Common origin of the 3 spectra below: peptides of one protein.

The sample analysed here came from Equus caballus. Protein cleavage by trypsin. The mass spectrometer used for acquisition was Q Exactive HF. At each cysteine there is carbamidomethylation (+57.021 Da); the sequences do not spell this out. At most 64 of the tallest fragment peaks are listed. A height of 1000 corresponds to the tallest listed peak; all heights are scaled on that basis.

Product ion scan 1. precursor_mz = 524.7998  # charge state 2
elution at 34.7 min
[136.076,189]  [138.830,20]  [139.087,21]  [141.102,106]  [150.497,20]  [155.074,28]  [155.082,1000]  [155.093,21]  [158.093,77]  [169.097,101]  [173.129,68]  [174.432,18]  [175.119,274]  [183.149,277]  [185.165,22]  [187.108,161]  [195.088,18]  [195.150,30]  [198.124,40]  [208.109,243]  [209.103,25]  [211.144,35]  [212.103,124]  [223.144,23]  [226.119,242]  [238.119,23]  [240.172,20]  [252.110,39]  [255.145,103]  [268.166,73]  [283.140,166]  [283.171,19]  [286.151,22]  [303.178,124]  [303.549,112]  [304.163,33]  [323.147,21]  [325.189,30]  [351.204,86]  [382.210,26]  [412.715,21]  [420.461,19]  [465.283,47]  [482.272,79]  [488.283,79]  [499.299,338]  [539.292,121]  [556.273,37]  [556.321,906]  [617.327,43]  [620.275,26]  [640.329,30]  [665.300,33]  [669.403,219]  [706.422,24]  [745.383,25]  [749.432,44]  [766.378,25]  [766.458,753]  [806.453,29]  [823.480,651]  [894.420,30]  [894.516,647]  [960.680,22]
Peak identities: 141.10 -> int. PA-CO, 155.08 -> b2, 158.09 -> y1-NH3, 169.10 -> int. PA, 175.12 -> y1, 183.15 -> int. PI-CO, 198.12 -> a3, 208.11 -> b3-H2O, 211.14 -> int. PI, 226.12 -> b3, 255.15 -> a4, 268.17 -> int. GPI, 283.14 -> b4, 286.15 -> y3-NH3, 303.18 -> y3, 325.19 -> int. GPIG, 482.27 -> y5-NH3, 499.30 -> y5, 539.29 -> y6-NH3, 556.32 -> y6, 669.40 -> y7, 749.43 -> y8-NH3, 766.46 -> y8, 806.45 -> y9-NH3, 823.48 -> y9, 894.52 -> y10
First choice: GPAGPIGPVGAR
Posterior probability: 99%

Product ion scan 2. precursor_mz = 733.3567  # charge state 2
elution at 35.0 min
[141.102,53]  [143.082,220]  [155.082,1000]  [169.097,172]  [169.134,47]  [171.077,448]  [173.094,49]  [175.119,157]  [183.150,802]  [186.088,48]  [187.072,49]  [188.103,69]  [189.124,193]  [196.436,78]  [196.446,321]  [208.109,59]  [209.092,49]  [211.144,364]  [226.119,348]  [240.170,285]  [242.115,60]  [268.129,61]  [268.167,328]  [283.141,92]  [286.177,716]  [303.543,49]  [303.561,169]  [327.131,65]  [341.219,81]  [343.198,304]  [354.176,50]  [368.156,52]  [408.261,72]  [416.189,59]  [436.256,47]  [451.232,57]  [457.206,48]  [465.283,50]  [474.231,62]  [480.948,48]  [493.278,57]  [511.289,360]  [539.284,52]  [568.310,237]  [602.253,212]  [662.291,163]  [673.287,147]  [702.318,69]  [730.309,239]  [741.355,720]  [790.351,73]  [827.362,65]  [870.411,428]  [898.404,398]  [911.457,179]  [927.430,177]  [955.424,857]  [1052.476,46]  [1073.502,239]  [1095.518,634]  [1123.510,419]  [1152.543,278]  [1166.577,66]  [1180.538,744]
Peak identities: 189.12 -> y2, 226.12 -> int. AGP, 268.17 -> y3-H2O, 283.14 -> int. GPAG, 286.18 -> y3, 343.20 -> y4, 416.19 -> b4, 436.26 -> int. PAGPI, 451.23 -> int. PAGPAG, 511.29 -> y6, 568.31 -> y7, 602.25 -> b6, 673.29 -> b7, 702.32 -> a8, 730.31 -> b8, 827.36 -> b9, 870.41 -> a10, 898.40 -> b10, 927.43 -> a11, 955.42 -> b11, 1052.48 -> b12, 1095.52 -> a13, 1123.51 -> b13, 1152.54 -> a14, 1180.54 -> b14
First choice: SGDRGEAGPAGPAGPIG
Posterior probability: 99%

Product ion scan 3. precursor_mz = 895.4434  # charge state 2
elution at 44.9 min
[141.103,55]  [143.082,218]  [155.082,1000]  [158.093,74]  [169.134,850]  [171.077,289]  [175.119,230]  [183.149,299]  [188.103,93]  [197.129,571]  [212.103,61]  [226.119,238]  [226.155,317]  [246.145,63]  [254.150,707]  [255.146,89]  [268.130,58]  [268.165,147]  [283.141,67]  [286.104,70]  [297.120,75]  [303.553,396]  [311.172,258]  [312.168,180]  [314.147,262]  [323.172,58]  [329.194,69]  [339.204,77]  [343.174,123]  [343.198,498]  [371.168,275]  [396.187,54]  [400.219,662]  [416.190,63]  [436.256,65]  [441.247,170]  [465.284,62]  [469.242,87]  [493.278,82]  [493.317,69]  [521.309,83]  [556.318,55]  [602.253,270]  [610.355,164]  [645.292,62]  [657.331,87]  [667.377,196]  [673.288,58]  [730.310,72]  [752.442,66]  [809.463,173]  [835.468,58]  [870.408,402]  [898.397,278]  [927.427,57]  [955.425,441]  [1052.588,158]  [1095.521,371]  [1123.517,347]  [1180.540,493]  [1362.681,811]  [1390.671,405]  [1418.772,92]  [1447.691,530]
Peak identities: 226.12 -> int. AGP, 246.15 -> y3, 254.15 -> int. GPV, 268.17 -> int. GPI, 283.14 -> int. GPAG, 311.17 -> int. GPVG, 323.17 -> int. PAGP, 339.20 -> int. AGPI, 343.17 -> int. RGE, 343.20 -> y4, 400.22 -> y5, 416.19 -> b4, 436.26 -> int. PAGPI, 493.28 -> int. PAGPIG, 521.31 -> int. PIGPVG, 602.25 -> b6, 610.36 -> y7, 645.29 -> a7, 667.38 -> y8, 673.29 -> b7, 730.31 -> b8, 835.47 -> y10, 870.41 -> a10, 898.40 -> b10, 927.43 -> a11, 955.43 -> b11, 1095.52 -> a13, 1123.52 -> b13, 1180.54 -> b14, 1362.68 -> a16, 1390.67 -> b16, 1447.69 -> b17
First choice: SGDRGEAGPAGPAGPIGPVGA
Posterior probability: 99%

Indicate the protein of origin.
Collagen type I alpha 1 chain (COL1A1, A0A9L0RB71).

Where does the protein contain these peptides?
SGDRGEAGPAGPAGPIG (1054-1070), SGDRGEAGPAGPAGPIGPVGA (1054-1074), GPAGPIGPVGAR (1064-1075).

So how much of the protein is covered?
2% (22 of 1455 residues).